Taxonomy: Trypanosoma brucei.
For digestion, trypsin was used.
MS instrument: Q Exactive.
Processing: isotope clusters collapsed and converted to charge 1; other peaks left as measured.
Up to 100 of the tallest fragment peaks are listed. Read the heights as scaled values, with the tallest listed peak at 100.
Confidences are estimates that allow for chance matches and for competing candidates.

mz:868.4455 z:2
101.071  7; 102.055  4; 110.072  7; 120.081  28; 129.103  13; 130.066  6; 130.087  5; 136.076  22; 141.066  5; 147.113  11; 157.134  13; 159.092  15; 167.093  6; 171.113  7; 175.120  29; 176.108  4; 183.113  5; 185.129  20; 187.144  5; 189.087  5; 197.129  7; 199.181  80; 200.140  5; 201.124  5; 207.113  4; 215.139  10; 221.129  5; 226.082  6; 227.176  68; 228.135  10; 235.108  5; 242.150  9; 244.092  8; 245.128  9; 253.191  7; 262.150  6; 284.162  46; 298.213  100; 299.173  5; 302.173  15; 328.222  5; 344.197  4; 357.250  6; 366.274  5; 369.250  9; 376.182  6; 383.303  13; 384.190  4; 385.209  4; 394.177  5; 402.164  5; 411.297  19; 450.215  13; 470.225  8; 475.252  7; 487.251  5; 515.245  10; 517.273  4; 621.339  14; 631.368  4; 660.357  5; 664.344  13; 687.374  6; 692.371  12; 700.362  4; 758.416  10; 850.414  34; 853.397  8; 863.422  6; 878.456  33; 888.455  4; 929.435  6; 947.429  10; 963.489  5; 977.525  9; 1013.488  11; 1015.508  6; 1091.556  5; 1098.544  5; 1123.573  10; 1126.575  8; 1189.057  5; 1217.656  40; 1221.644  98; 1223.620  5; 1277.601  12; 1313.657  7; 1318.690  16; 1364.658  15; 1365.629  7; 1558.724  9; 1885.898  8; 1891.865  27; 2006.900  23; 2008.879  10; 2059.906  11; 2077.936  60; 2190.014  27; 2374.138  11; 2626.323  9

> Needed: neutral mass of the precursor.
1734.876 Da, found by subtracting 1.00728 from the m/z and multiplying the difference by 2.

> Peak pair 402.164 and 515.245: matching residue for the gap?
A difference of 113.081 is observed; it matches leucine or isoleucine (L/I), residue mass 113.084.

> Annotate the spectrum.
175.120  y1 +R
262.150  y2 +S
621.339  y5 +PVY
692.371  y6 +A
878.456  y7 +W
977.525  y8 +V
1221.644  y10 +PF
402.164  b4
515.245  b5 +L
245.128  y2-NH3
141.066  b2-H2O
487.251  a5
344.197  PFV internal
102.055  immonium E
120.081  immonium F
136.076  immonium Y
159.092  immonium W

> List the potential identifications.
ASENLPFVWAPVYSR (99%)

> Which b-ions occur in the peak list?
b4 and b5.

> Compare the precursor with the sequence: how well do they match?
Calc. m/z 868.4438, error +2.0 ppm.

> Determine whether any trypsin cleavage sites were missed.
No missed sites.

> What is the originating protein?
Post-transcriptional regulator MKT1L (MKT1L, Q38C92), residues 1034 to 1048.